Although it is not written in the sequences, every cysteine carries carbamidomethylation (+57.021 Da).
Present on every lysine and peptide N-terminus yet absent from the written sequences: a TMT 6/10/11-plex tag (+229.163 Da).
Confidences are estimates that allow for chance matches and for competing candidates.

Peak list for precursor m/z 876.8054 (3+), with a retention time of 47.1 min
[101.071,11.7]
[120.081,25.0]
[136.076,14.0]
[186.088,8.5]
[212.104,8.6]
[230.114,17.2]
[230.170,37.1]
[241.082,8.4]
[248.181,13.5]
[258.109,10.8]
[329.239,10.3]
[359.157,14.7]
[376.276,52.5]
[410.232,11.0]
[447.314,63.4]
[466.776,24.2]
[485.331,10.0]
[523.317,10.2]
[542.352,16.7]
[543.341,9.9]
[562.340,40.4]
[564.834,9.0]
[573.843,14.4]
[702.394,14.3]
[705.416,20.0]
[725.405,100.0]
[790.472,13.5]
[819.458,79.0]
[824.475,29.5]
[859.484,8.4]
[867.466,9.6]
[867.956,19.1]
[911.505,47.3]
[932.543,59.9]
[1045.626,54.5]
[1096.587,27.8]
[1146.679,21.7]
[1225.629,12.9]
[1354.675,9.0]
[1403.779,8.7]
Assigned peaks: 101.071 immonium Q, 136.076 immonium Y, 186.088 internal GQ, 212.104 internal TQ-H2O, 230.114 internal TQ, 230.170 tag ion, 258.109 internal QE, 359.157 internal TQE, 376.276 y1, 447.314 y2, 485.331 b3, 542.352 b4, 562.340 y3, 705.416 b5, 725.405 y4, 819.458 b6, 824.475 y5, 911.505 y6, 932.543 b7, 1045.626 b8, 1096.587 y8, 1146.679 b9, 1225.629 y9, 1354.675 y10, 1403.779 b11
Peptide: AALGYNILTQEEGQSVYDAK
Probability: 0.99
Runners-up: n/a
Bond coverage: 16 of 19; Protein match: Complement C8 alpha chain (C8a, D3ZWD6); Residues the ladder does not order: A1-L3, G13-Q14

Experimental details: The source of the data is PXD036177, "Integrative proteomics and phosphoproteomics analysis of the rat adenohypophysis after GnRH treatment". This one is from Rattus norvegicus. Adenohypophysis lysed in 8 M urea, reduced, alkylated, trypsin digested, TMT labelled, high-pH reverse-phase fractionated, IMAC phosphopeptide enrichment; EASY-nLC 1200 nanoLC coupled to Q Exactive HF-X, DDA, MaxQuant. Sample conditions: material: adenohypophysis; multiplexed conditions: negative control and GnRH (gonadorelin) treated. For digestion, trypsin was used. Fragmentation mode: HCD.